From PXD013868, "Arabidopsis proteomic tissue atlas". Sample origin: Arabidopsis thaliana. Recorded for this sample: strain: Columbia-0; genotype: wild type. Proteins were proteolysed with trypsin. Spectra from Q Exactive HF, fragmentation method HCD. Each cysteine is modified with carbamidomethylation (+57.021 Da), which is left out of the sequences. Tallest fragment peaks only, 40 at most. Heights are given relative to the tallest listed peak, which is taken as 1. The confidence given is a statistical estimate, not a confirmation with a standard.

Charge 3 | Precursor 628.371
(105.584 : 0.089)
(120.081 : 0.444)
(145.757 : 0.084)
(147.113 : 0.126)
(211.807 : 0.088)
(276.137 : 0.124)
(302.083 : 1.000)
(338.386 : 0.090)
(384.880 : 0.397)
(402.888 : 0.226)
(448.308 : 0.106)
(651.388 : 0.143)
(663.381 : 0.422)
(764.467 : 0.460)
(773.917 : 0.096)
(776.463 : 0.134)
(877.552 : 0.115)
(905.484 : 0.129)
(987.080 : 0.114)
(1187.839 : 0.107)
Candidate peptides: {"VLSHTLLITELFQQLK": "90%"}
Modifications: none
Molecular formula: C88H147N21O24
Calculated mass: 1882.0928 Da
Intensity explained: 44%
Observed mass: 1882.091 Da
Residues the ladder does not order: V1-L6, T9-E10, F12-L15
Assignments: y1 = 147.113, y5 = 663.381, y6 = 776.463, b6 = 651.388, b7 = 764.467, b8 = 877.552, int(FQ) = 276.137, Imm-F = 120.081